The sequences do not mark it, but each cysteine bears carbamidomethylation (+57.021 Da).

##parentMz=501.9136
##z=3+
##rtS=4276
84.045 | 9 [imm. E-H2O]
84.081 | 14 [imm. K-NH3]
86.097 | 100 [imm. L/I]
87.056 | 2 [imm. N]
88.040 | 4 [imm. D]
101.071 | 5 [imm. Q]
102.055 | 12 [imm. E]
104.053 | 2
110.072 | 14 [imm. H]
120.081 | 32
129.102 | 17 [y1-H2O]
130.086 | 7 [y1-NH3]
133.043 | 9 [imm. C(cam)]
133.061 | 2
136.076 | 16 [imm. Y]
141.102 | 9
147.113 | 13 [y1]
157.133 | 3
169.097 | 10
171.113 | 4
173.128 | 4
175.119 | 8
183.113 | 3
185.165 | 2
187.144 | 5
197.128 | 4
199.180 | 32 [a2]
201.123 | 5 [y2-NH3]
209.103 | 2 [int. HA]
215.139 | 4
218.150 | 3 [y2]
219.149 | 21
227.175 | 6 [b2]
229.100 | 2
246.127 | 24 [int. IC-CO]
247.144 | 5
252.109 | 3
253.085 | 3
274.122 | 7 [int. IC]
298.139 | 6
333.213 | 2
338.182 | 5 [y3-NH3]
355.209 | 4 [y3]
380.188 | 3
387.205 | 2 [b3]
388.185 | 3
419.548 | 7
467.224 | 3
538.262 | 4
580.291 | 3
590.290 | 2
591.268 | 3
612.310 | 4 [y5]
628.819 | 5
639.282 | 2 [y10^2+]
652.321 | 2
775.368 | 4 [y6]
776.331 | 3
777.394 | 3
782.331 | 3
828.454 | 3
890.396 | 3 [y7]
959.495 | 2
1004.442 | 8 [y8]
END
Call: LICINDYEQHAK, 0.99
Modified residues: only the fixed ones
Molecular formula: C65H102N18O21S
Calculated mass: 1502.7188 Da
Bonds covered: 9 of 11
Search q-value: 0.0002
Neutral mass: 1502.719 Da
Stretches of unproven order: E8-Q9

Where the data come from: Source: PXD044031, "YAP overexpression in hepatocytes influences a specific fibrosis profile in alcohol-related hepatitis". Biological source: Homo sapiens. Protease for the digest: trypsin. Spectra were acquired by HCD fragmentation; the instrument was Q Exactive Plus.